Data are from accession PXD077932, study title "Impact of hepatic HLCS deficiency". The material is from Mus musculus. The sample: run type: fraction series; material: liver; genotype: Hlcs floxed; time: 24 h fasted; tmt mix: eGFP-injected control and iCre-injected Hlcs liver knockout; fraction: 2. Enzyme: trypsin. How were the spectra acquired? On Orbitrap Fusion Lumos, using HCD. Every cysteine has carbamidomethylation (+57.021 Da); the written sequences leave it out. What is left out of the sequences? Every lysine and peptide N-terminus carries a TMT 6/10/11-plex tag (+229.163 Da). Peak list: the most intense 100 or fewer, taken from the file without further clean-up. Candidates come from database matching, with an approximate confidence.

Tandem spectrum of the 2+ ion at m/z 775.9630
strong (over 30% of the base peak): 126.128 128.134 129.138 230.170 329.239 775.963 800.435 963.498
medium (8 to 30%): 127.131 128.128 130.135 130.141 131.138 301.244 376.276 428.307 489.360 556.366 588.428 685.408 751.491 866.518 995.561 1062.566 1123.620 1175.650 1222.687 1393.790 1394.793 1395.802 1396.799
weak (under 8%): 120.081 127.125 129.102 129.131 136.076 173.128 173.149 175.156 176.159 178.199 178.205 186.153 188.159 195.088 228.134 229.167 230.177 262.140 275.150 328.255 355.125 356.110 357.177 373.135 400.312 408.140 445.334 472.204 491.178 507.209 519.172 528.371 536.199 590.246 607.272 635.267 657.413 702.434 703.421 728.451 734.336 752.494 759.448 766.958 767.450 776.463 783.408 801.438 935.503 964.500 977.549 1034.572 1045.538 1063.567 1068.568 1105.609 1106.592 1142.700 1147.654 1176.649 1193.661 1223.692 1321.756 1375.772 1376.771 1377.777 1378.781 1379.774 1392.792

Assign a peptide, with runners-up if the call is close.
VVQEDYVLK (99%)

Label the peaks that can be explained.
precursor++ = 775.963, cleaved tag = 230.170, b5+ = 800.435, reporter ion = 126.128, b1+ = 329.239, reporter ion = 128.134, reporter ion = 129.138, b6+ = 963.498, y1+ = 376.276, y4+ = 751.491, b7+ = 1062.566, y2+ = 489.360, y8+ = 1222.687, a1+ = 301.244, reporter ion = 128.128, b2+ = 428.307, reporter ion = 127.131, reporter ion = 130.141, reporter ion = 130.135, y7+ = 1123.620, y3+ = 588.428, b3+ = 556.366, y5+ = 866.518, b8+ = 1175.650, y6+ = 995.561, b4+ = 685.408, reporter ion = 131.138, a6+ = 935.503, reporter ion = 127.125, y7-NH3+ = 1106.592, a7+ = 1034.572, a4+ = 657.413, reporter ion = 129.131, a2+ = 400.312, precursor-NH3++ = 767.450, a3+ = 528.371, int(VQ) = 228.134, immonium Y = 136.076, precursor-H2O++ = 766.958, y7-H2O+ = 1105.609, y6-H2O+ = 977.549, precursor++ M+1 = 776.463, b5+ M+1 = 801.438, int(QEDY) = 536.199, int(QED) = 373.135, a8+ = 1147.654, int(VQED) = 472.204, b7+ M+1 = 1063.567, y8+ M+1 = 1223.692, int(EDY) = 408.140, int(QED-H2O) = 355.125, int(EDYV) = 507.209, b6+ M+1 = 964.500, b5-NH3+ = 783.408, int(VQE) = 357.177, y4+ M+1 = 752.494, b8+ M+1 = 1176.649, b7-NH3+ = 1045.538

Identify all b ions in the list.
b1, b2, b3, b4, b5, b6, b7 and b8.

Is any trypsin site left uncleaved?
None present.

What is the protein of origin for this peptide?
7-alpha-hydroxycholest-4-en-3-one 12-alpha-hydroxylase (Cyp8b1, O88962), residues 358 to 366.